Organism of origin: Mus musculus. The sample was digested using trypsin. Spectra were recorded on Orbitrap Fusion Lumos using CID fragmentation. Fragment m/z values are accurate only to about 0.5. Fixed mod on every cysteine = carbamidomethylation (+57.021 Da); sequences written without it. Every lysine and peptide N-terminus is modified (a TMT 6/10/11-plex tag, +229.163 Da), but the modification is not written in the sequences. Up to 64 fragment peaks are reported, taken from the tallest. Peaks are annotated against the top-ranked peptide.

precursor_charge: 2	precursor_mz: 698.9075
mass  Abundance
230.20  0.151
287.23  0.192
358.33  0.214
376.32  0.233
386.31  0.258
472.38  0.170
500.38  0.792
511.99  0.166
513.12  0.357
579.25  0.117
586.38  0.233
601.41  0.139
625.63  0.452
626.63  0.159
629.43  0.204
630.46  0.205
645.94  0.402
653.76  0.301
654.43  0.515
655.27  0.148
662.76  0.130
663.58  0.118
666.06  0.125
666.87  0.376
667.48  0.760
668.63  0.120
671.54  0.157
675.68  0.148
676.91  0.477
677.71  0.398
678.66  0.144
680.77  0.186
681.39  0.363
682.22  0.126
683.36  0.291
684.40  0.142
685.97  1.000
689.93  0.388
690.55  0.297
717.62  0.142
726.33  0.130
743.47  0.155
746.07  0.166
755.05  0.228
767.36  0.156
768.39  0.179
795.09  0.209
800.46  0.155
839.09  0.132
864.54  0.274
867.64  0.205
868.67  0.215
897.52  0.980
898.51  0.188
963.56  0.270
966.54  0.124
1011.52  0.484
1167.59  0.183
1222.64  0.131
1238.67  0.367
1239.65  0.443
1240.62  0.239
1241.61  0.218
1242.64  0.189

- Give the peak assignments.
  287.23: b1 | 358.33: a2 | 386.31: b2 | 472.38: a3 | 500.38: b3 | 654.43: b5 | 655.27: b5 M+1 | 689.93: precursor-H2O^2 | 743.47: y7 | 800.46: y8 | 864.54: b7 | 897.52: y9 | 898.51: y9 M+1 | 963.56: b8 | 1011.52: y10 | 1222.64: b11

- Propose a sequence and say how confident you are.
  {"GVNPGPIVGTTR": "confident"}